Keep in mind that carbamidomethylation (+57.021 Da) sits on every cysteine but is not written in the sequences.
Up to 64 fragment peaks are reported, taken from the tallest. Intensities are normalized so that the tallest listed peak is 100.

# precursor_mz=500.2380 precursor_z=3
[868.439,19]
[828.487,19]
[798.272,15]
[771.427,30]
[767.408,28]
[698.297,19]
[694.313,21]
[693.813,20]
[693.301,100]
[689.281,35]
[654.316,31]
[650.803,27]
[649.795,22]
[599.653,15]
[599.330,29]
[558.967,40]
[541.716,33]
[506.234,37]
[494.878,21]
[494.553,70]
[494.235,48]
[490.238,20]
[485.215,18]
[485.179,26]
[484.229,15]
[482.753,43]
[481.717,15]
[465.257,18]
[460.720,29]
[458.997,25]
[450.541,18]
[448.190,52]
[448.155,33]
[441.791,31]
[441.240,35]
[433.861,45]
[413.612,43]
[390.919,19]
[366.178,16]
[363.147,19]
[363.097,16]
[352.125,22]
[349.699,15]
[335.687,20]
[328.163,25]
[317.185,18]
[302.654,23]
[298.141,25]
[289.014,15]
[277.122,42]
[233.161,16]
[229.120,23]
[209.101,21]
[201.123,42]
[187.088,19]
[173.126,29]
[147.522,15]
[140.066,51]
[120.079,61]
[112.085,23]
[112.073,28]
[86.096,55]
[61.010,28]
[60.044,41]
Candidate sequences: unassigned
Precursor neutral mass: 1497.692 Da

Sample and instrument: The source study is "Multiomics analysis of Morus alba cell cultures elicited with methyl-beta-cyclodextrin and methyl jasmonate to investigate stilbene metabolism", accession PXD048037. Derived from Morus alba. enzyme=trypsin. Spectra from 6550 iFunnel Q-TOF LC/MS, fragmentation method CID.